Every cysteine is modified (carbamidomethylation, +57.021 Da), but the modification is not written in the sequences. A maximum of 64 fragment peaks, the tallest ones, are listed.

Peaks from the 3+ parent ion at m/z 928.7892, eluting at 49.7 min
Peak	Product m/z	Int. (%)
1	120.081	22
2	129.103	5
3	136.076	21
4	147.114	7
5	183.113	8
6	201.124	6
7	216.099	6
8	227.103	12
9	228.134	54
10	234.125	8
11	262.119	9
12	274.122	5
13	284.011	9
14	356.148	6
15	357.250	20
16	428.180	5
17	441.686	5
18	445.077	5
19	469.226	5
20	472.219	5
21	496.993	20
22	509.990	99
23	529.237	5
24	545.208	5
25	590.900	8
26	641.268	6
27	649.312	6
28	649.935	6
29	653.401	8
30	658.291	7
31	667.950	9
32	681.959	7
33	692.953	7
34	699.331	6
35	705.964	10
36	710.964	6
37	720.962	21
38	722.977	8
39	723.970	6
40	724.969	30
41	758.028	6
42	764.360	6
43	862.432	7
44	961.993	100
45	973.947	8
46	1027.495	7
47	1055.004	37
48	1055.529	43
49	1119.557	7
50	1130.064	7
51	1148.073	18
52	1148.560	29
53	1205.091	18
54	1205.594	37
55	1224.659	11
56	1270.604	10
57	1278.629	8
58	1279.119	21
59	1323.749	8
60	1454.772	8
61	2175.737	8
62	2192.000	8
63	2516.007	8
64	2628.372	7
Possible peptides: {"LNFNGEGEPEELMVDNWRPAQPLK isolated at M+1": 0.85}
Elemental formula: C123H187N33O39S | Bond coverage: 11 of 23 | Source protein: Carbonic anhydrase 2 (CA2, P00918) | Residues: 228-251 | Organism: Homo sapiens | Neutral mass: 2783.346 Da (M+1 peak)
Fragment assignments: 147.114 y1, 357.250 y3, 653.401 y6, 1224.659 y10, 1323.749 y11, 1454.772 y12, 961.993 y16(2+), 1119.557 y19(2+), 1148.073 y20(2+), 1205.091 y21(2+), 1278.629 y22(2+), 228.134 b2, 129.103 y1-H2O, 472.219 b4-NH3, 529.237 b5-NH3, 658.291 b6-NH3, 356.148 internal EPE, 120.081 immonium F, 1205.594 y21(2+) iso1

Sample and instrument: Source species: Homo sapiens. The proteins underwent trypsin digestion. Precursors were fragmented using HCD.